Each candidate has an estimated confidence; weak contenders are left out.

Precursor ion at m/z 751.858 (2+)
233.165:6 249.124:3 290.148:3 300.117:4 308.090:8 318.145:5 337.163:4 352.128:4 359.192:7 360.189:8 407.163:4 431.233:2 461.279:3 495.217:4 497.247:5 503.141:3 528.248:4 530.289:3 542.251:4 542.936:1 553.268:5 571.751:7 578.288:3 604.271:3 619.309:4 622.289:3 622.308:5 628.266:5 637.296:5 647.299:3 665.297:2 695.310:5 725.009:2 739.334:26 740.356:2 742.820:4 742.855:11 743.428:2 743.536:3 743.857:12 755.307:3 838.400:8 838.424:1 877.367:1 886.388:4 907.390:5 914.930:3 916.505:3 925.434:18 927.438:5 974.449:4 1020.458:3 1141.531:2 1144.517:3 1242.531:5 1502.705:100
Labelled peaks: 359.19 y3 | 553.27 y5 | 739.33 y7 | 838.40 y8 | 925.43 y9 | 1141.53 y11 | 695.31 y13++ | 578.29 b5 | 1144.52 b11 | 665.30 y6-NH3 | 431.23 b4-H2O | 647.30 b6-H2O | 233.17 a2 | 742.86 p-H2O++ | 1502.71 p | 407.16 GHPD internal
Proposed sequence: IFTSESVGEGHPDK (almost certain, 99%)
Modified residues: none
Elemental formula: C65H99N17O24
Theoretical neutral mass: 1501.7049 Da
Bond coverage: 7 of 13

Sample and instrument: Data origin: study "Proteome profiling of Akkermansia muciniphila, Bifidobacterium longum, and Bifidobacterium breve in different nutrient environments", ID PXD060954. The analysed material came from Akkermansia muciniphila ATCC BAA-835. Sample conditions: strain: ATCC BAA-835; treatment: monoculture; medium: BHI base medium; material: cell pellet; time: 24 h. Digestion enzyme: trypsin. For these measurements the instrument was timsTOF Pro.